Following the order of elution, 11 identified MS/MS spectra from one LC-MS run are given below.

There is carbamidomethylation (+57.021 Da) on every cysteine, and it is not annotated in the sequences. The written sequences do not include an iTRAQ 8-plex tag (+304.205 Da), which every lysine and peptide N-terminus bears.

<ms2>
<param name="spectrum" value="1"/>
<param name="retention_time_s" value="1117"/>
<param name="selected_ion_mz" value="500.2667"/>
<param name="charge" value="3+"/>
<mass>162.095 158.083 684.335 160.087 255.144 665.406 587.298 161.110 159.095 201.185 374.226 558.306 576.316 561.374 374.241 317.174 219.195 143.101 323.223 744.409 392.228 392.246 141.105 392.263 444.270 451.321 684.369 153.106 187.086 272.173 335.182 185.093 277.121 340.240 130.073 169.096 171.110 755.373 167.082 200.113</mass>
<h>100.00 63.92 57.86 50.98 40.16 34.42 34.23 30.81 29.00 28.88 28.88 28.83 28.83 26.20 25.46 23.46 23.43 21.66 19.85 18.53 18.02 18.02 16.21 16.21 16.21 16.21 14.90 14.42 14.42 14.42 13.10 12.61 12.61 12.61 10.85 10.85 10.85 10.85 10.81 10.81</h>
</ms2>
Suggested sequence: SPSPAAPSPMPR [fairly confident]
Formula: C58[13C]7H107N18[15N]O19S | Protein's organism: Felis catus | Observed mass: 1497.778 Da
Fragment assignments:
* 272.173 = y2
* 587.298 = y5
* 392.246 = b1
* 744.409 = b5
* 255.144 = y2-NH3

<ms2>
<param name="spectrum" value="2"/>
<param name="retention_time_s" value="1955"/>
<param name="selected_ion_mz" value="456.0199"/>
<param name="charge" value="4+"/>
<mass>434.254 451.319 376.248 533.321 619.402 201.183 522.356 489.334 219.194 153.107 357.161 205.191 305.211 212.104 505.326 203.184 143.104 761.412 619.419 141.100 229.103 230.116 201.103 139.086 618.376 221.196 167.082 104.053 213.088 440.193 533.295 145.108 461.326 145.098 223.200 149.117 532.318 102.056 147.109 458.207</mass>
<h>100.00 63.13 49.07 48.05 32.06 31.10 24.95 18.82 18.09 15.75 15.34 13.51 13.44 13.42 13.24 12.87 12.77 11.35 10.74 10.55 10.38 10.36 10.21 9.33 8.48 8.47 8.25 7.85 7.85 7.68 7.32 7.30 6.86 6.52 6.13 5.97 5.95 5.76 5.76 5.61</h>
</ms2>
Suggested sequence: EVPMQTLVPAK [confident]
Formula: C68[13C]14H141N19[15N]2O22S | Protein's organism: Felis catus | Observed mass: 1820.050 Da
Fragment assignments:
* 451.319 = y1
* 522.356 = y2
* 619.402 = y3
* 434.254 = b1
* 533.321 = b2
* 761.412 = b4
* 505.326 = a2
* 458.207 = PMQT internal
* 102.056 = immonium E
* 104.053 = immonium M
* 305.211 = whole tag

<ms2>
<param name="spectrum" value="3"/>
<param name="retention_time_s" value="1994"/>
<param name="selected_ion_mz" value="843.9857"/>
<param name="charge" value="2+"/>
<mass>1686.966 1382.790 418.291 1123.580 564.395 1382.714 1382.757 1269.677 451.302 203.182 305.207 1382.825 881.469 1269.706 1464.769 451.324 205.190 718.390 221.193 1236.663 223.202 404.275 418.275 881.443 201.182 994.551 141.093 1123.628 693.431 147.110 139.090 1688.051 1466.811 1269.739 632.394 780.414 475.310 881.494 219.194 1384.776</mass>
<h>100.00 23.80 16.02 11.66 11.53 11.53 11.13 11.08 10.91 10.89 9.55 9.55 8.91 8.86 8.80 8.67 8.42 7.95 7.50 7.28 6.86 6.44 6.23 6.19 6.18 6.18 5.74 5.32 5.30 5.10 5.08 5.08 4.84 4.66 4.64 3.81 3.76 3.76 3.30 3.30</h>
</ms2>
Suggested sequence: IGGGEYIELK [confident]
Formula: C63[13C]14H127N17[15N]2O22 | Protein's organism: Felis catus | Observed mass: 1685.957 Da
Fragment assignments:
* 451.324 = y1
* 564.395 = y2
* 693.431 = y3
* 1269.706 = y9
* 418.291 = b1
* 475.310 = b2
* 718.390 = b5
* 881.469 = b6
* 994.551 = b7
* 1123.580 = b8
* 1236.663 = b9
* 1686.966 = precursor
* 305.207 = whole tag

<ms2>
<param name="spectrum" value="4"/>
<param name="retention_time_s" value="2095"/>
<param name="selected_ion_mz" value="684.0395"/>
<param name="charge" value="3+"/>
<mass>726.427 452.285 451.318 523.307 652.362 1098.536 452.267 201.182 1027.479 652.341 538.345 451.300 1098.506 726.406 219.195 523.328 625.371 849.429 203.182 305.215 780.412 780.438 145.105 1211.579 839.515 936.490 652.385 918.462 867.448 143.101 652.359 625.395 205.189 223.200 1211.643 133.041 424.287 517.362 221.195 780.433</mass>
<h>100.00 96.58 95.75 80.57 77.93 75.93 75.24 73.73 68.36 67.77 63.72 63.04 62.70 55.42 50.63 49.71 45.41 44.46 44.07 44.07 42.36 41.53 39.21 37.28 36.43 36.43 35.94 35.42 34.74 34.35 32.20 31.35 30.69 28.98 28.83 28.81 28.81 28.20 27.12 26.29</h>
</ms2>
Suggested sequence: FAEQSCALLTSSK [confident]
Formula: C75[13C]14H148N22[15N]2O28S | Protein's organism: Felis catus | Observed mass: 2049.097 Da
Fragment assignments:
* 451.318 = y1
* 538.345 = y2
* 625.371 = y3
* 726.427 = y4
* 839.515 = y5
* 452.285 = b1
* 523.328 = b2
* 652.359 = b3
* 780.412 = b4
* 867.448 = b5
* 1027.479 = b6
* 1098.506 = b7
* 1211.579 = b8
* 849.429 = b5-H2O
* 424.287 = a1
* 133.041 = immonium C(cam)

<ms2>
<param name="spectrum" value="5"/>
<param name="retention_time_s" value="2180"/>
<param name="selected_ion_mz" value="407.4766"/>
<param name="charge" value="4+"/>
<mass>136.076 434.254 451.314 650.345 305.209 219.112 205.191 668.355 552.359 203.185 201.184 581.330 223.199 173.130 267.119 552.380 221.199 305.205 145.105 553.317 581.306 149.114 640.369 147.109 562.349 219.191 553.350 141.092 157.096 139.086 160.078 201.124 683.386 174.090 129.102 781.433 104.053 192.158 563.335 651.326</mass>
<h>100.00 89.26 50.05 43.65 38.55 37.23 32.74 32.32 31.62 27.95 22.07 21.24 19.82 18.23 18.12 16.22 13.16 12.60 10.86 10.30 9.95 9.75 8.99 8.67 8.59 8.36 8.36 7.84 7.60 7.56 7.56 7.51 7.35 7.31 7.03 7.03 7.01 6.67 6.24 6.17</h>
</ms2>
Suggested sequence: EFSIYMTK [confident]
Formula: C61[13C]14H119N15[15N]2O20S | Protein's organism: Felis catus | Observed mass: 1625.877 Da
Fragment assignments:
* 451.314 = y1
* 552.359 = y2
* 434.254 = b1
* 581.330 = b2
* 668.355 = b3
* 781.433 = b4
* 650.345 = b3-H2O
* 553.317 = a2
* 640.369 = a3
* 173.130 = SI-CO internal
* 201.124 = SI internal
* 104.053 = immonium M
* 136.076 = immonium Y
* 305.209 = whole tag

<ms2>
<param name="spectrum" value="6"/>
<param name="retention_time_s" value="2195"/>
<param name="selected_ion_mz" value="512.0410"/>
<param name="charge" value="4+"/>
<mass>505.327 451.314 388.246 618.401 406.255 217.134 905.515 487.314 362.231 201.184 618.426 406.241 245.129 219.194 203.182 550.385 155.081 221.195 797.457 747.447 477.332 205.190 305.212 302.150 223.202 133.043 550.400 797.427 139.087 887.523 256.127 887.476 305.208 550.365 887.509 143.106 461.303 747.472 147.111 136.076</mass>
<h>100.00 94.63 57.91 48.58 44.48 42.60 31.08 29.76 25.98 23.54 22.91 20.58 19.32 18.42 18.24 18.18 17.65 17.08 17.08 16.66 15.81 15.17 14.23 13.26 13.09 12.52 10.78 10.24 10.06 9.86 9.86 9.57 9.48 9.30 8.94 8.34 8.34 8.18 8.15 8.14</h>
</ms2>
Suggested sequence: TVLETGPFVSCVK [confident]
Formula: C78[13C]14H153N21[15N]2O26S | Protein's organism: Felis catus | Observed mass: 2044.135 Da
Fragment assignments:
* 451.314 = y1
* 550.385 = y2
* 797.457 = y4
* 406.255 = b1
* 505.327 = b2
* 618.401 = b3
* 747.447 = b4
* 905.515 = b6
* 487.314 = b2-H2O
* 887.509 = b6-H2O
* 477.332 = a2
* 155.081 = GP internal
* 256.127 = TGP internal
* 133.043 = immonium C(cam)
* 305.208 = whole tag

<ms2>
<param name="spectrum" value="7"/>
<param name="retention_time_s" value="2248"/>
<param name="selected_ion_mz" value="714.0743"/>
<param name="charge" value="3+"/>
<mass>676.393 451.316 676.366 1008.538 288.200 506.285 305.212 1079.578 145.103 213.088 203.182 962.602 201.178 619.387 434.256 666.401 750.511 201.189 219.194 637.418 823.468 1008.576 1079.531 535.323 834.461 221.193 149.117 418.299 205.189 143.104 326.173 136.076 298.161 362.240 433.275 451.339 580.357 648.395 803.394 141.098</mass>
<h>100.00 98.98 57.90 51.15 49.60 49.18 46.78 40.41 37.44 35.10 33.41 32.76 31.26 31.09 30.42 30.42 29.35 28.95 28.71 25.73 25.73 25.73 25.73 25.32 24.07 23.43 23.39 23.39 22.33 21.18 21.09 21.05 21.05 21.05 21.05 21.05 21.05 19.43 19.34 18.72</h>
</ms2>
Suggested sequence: GSGIGFQGAVPDISVK [confident]
Formula: C82[13C]14H158N24[15N]2O28 | Protein's organism: Felis catus | Observed mass: 2139.201 Da
Fragment assignments:
* 451.316 = y1
* 637.418 = y3
* 750.511 = y4
* 433.275 = y5++
* 362.240 = b1
* 506.285 = b3
* 676.393 = b5
* 823.468 = b6
* 1008.538 = b8
* 1079.578 = b9
* 648.395 = a5
* 326.173 = PDI internal
* 305.212 = whole tag

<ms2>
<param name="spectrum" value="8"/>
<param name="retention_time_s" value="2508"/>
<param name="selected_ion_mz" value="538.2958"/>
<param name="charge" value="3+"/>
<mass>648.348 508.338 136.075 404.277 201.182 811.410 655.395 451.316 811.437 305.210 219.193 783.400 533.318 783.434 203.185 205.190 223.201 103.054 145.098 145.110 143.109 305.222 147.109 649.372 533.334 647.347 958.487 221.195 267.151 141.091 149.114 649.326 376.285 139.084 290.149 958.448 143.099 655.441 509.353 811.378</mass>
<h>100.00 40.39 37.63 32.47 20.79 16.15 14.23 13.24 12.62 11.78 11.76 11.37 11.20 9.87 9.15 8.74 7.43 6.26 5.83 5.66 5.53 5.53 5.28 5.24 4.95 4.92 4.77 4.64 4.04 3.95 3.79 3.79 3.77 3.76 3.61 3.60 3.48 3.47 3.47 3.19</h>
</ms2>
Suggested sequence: VEDYFFGK [confident]
Formula: C63[13C]14H113N15[15N]2O20 | Protein's organism: Felis catus | Observed mass: 1611.866 Da
Fragment assignments:
* 451.316 = y1
* 508.338 = y2
* 404.277 = b1
* 533.318 = b2
* 648.348 = b3
* 811.410 = b4
* 958.487 = b5
* 376.285 = a1
* 136.075 = immonium Y
* 305.210 = whole tag

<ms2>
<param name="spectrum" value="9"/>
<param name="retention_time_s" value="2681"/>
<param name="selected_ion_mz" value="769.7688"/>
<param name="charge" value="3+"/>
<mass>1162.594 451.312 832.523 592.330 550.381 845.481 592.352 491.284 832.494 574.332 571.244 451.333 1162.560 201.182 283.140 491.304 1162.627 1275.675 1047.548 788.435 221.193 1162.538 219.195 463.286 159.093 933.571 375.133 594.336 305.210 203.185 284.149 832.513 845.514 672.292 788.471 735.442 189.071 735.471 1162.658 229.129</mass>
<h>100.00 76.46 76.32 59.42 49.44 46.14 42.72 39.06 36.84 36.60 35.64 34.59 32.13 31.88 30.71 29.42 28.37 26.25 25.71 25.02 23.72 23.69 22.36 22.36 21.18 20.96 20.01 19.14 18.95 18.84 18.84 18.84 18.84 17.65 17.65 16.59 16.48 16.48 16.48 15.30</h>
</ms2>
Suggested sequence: WTPVGMADLVTPGQVK [confident]
Formula: C91[13C]14H171N25[15N]2O28S | Protein's organism: Felis catus | Observed mass: 2306.285 Da
Fragment assignments:
* 451.312 = y1
* 550.381 = y2
* 735.471 = y4
* 832.523 = y5
* 933.571 = y6
* 491.284 = b1
* 592.330 = b2
* 788.471 = b4
* 845.481 = b5
* 1047.548 = b7
* 1162.594 = b8
* 1275.675 = b9
* 574.332 = b2-H2O
* 189.071 = GM internal
* 283.140 = PGQ internal
* 375.133 = GMAD internal
* 159.093 = immonium W

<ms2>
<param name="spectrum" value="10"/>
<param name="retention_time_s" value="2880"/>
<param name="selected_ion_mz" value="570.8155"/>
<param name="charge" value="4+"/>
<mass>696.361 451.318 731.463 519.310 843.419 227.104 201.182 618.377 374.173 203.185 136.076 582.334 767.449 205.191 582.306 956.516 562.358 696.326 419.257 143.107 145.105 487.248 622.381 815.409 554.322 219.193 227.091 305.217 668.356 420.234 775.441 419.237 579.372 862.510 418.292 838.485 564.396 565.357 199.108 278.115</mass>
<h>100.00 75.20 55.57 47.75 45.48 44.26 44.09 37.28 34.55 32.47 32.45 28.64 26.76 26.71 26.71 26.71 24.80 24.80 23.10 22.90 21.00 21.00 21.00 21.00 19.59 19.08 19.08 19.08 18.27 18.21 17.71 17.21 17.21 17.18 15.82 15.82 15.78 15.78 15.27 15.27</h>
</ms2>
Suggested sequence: NYNFLPEFLASTQK [confident]
Formula: C92[13C]14H162N24[15N]2O29 | Protein's organism: Felis catus | Observed mass: 2279.233 Da
Fragment assignments:
* 451.318 = y1
* 579.372 = y2
* 767.449 = y4
* 838.485 = y5
* 419.257 = b1
* 696.361 = b3
* 843.419 = b4
* 956.516 = b5
* 562.358 = y2-NH3
* 554.322 = a2
* 668.356 = a3
* 136.076 = immonium Y

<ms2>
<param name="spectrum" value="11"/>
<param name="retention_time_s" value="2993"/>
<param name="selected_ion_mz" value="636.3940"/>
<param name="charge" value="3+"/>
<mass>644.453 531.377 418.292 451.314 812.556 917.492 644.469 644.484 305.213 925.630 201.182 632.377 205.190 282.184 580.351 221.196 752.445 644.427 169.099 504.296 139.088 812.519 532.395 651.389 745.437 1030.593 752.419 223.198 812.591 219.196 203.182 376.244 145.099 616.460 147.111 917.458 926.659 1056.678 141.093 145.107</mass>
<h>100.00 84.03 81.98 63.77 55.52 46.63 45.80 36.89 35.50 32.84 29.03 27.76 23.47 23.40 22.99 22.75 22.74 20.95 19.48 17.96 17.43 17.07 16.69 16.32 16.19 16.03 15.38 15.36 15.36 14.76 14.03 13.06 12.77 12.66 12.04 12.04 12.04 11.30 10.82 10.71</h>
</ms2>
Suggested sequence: ILIPALMVTAEK [confident]
Formula: C74[13C]14H155N19[15N]2O22S | Protein's organism: Felis catus | Observed mass: 1906.160 Da
Fragment assignments:
* 451.314 = y1
* 580.351 = y2
* 651.389 = y3
* 752.445 = y4
* 632.377 = y9++
* 745.437 = y11++
* 418.292 = b1
* 531.377 = b2
* 644.469 = b3
* 812.556 = b5
* 925.630 = b6
* 1056.678 = b7
* 616.460 = a3

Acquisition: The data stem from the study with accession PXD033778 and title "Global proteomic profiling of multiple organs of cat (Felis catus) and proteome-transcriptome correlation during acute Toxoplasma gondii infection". Species sampled: Felis catus. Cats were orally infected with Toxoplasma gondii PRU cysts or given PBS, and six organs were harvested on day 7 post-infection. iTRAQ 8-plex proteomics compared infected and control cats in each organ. The sample: time: 7 days post-infection. Proteins were cut into peptides with trypsin. The mass spectrometer used for acquisition was TripleTOF 5600.